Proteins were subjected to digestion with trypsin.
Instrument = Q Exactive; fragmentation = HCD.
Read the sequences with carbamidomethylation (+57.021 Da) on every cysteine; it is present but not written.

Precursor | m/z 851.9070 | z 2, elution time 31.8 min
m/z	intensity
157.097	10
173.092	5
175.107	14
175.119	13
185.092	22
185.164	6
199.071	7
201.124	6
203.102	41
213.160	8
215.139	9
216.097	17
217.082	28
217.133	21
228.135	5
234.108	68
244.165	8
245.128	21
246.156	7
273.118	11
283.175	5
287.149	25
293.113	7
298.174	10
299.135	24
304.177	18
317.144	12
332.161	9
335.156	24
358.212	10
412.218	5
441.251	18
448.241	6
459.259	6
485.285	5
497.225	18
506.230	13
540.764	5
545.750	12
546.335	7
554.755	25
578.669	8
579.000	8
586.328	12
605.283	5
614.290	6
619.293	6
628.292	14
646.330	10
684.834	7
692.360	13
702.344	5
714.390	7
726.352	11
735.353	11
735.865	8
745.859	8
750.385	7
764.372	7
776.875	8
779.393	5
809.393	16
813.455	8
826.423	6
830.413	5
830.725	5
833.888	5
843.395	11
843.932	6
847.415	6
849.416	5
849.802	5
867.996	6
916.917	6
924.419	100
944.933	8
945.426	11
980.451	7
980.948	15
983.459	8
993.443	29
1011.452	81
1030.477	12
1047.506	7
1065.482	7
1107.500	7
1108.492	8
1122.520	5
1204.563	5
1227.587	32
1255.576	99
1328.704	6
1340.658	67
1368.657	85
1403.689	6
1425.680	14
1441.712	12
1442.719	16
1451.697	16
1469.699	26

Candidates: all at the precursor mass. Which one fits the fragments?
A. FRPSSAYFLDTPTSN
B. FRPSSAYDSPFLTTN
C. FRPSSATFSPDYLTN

Best fit: B
Count of matched b and y ions: 3 for A, 18 for B and 5 for C.

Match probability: 99%
Ion assignments:
- 924.419: b8
- 1255.576: b11
- 1368.657: b12
- 1011.452: b9
- 234.108: y2
- 1340.658: a12
- 203.102: internal TT
- 993.443: b9-H2O
- 217.082: y2-NH3
- 1469.699: b13
- 287.149: b2-NH3
- 554.755: b10²⁺
- 335.156: y3
- 185.092: internal PS
- 245.128: internal PF
- 217.133: internal PF-CO
- 304.177: b2
- 497.225: b9-H2O²⁺
- 216.097: y2-H2O
- 809.393: b7
- 1451.697: b13-H2O
- 1442.719: a13 13C
- 175.107: internal TT-CO
- 628.292: b11²⁺
- 506.230: b9²⁺
- 692.360: y6
- 317.144: y3-H2O
- 1441.712: a13
- 545.750: b10-H2O²⁺
- 735.353: b13²⁺
- 843.395: parent-NH3²⁺
- 726.352: b13-H2O²⁺
- 646.330: b6
- 157.097: internal PS-CO
- 358.212: internal PFL
- 215.139: internal LT
- 332.161: internal SPF
- 983.459: a9
- 776.875: b14-H2O²⁺
- 684.834: b12²⁺
- 448.241: y4
- 459.259: internal PFLT
- 779.393: y7